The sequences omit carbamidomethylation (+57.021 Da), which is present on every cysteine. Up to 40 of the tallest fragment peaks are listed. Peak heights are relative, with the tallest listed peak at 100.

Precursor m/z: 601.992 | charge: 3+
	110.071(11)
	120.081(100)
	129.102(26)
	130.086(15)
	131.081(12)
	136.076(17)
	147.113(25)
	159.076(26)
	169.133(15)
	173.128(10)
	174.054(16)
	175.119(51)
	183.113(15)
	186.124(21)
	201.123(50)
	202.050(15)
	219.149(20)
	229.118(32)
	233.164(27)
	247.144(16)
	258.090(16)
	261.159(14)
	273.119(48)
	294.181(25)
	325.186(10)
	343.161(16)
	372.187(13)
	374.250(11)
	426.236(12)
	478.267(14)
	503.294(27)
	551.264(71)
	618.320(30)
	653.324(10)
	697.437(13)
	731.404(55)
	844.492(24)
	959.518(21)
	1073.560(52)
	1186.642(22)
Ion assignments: [(120.081, "imm(F)"), (131.081, "a2"), (159.076, "b2"), (175.119, "y1"), (201.123, "int DI-CO"), (219.149, "int VF-CO"), (229.118, "int DI"), (233.164, "int FL-CO"), (247.144, "int VF"), (261.159, "int FL"), (273.119, "b3"), (343.161, "int LND"), (372.187, "b4"), (374.250, "y3"), (503.294, "y4"), (618.320, "b6"), (731.404, "b7"), (844.492, "y7"), (959.518, "y8"), (1073.560, "b10"), (1186.642, "b11")]
Leading candidate: TGNVVFLNDILDEAKR
Confidence in the match: 0.99
Theoretical neutral mass: 1802.9527 Da
Matched intensity: 65%
Cleavages seen: 12 of 15
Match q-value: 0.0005
Residues whose order the peaks leave open: T1-G2, V5-F6, A14-K15

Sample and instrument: The study covers Spodoptera frugiperda and Trichoplusia ni. Recorded for this sample: strain: Sf21; material: cells; extract: tryptic peptides, high pH reversed-phase prefractionated; method: MaxQuant Andromeda peak list, HCD FTMS. Protease used: trypsin. Fragment peaks have been charge-reduced to 1+ wherever their charge could be determined.